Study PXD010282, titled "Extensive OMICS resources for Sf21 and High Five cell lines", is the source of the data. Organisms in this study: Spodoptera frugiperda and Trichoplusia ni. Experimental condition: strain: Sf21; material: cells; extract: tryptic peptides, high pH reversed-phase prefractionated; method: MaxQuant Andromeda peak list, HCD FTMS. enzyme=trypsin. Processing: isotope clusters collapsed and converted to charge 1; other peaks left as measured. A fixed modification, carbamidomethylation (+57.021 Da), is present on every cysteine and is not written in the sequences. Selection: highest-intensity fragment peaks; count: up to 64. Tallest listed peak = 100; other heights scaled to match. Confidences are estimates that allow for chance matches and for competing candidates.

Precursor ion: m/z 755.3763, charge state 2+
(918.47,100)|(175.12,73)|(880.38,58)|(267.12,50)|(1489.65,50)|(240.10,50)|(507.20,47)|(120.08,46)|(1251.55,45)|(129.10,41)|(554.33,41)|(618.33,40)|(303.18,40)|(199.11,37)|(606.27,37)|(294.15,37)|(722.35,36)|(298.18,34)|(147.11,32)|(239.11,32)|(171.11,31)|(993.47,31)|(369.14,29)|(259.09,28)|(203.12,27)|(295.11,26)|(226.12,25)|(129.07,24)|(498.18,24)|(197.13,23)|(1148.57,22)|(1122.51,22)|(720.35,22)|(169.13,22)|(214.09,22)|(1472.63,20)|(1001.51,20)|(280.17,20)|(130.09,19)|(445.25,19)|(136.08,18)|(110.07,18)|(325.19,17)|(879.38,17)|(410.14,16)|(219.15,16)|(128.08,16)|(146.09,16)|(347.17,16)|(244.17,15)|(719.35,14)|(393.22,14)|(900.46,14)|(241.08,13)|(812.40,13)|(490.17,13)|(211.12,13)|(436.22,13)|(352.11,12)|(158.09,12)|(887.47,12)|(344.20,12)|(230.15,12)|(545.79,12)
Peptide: TPVFM(ox)PVGTQGTMK [0.99]
PTMs: oxidation on M5; Molecular formula: C66H108N16O20S2; Monoisotopic mass: 1508.7367 Da; Intensity explained: 28%; Cleavages seen: 7 of 13; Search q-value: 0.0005; Stretches of unproven order: T1-P2, P6-V7, G8-Q10, G11-M13
Peak identities: 918.47 is y(9), 120.08 is Imm-F, 129.10 is y(1)-H2O, 199.11 is b(2), 722.35 is y(7), 298.18 is b(3), 147.11 is y(1), 171.11 is a(2), 1148.57 is y(11)-CH4SO, 1001.51 is y(10)-CH4SO, 280.17 is b(3)-H2O, 130.09 is y(1)-NH3, 445.25 is b(4), 900.46 is y(9)-H2O, 436.22 is y(4), 344.20 is int PVF